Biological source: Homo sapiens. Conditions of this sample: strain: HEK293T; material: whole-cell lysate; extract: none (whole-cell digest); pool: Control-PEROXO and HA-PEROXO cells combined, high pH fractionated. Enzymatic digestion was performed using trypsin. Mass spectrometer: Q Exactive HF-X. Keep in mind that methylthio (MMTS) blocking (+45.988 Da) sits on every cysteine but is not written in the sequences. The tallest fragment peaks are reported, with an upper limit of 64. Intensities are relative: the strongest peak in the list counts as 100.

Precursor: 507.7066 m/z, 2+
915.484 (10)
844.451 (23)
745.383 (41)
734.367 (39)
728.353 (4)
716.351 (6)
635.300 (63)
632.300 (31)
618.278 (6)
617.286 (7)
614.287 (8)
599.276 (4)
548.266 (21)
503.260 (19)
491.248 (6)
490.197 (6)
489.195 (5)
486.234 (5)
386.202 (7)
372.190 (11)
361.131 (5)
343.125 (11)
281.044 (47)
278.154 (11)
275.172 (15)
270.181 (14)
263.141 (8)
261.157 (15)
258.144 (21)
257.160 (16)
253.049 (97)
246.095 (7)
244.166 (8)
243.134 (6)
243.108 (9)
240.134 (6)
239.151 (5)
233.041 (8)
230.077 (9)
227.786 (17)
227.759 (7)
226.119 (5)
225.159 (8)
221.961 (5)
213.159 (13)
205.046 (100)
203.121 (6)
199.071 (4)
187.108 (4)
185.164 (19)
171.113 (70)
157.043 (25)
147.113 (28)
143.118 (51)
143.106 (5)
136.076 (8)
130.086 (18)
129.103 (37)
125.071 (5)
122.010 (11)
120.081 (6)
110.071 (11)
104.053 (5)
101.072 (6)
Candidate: CMVSGSEQK
Probability correct: 0.99
Modifications: only the fixed ones | Formula: C38H67N11O15S3 | Error: +0.6 ppm | Matched intensity: 41% | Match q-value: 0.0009 | Protein: Cap-specific mRNA (nucleoside-2'-O-)-methyltransferase 1 (CMTR1, Q8N1G2) | Protein positions: 593-601 | Precursor neutral mass: 1013.399 Da
Peak identities:
253.049,a2
635.300,y6
281.044,b2
734.367,y7
129.103,y1-H2O
147.113,y1
258.144,y2-NH3
548.266,y5
130.086,y1-NH3
257.160,y2-H2O
275.172,y2
122.010,a1
386.202,y3-H2O
617.286,y6-H2O
101.072,immonium Q
716.351,y7-H2O
491.248,y4
618.278,y6-NH3
104.053,immonium M